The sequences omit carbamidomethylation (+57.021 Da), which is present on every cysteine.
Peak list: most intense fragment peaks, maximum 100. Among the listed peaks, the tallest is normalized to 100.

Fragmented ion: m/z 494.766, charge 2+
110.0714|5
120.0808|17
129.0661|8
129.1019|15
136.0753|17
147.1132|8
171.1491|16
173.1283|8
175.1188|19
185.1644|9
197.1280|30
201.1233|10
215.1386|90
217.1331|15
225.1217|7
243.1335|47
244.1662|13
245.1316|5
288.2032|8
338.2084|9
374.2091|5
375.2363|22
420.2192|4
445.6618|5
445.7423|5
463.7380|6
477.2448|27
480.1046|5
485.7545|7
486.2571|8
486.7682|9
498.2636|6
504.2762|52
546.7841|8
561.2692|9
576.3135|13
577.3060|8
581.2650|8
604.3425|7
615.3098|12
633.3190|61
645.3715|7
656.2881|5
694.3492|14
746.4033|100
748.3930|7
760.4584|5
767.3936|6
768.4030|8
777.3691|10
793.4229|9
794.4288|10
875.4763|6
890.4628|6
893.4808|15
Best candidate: EILEESLR (99%)
Mods: none | Bonds covered: 6 of 7 | Neutral mass: 987.517 Da | Order not fixed by the main ion series: E1-I2
What each peak is: 173.1283 internal SL-CO | 175.1188 y1 | 201.1233 internal SL | 215.1386 a2 | 225.1217 b2-H2O | 243.1335 b2 | 288.2032 y2 | 338.2084 b3-H2O | 375.2363 y3 | 486.2571 precursor-NH3 2+ | 504.2762 y4 | 615.3098 y5-H2O | 633.3190 y5 | 746.4033 y6
Apparently also in the isolation window: SQIHDIVLVGGSTR, charge 3, m/z 494.61; its peaks: 420.2192 y4 | 576.3135 y6 | 581.2650 b5 | 694.3492 b6 | 793.4229 b7

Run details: The sample is from Cricetulus griseus. Experimental condition: strain: CHO-K1 (monoclonal antibody producing); material: cells; medium: SFM-II; treatment: 37 °C (no shift). Proteins were cut into peptides with trypsin. Acquisition: HCD on Orbitrap Eclipse.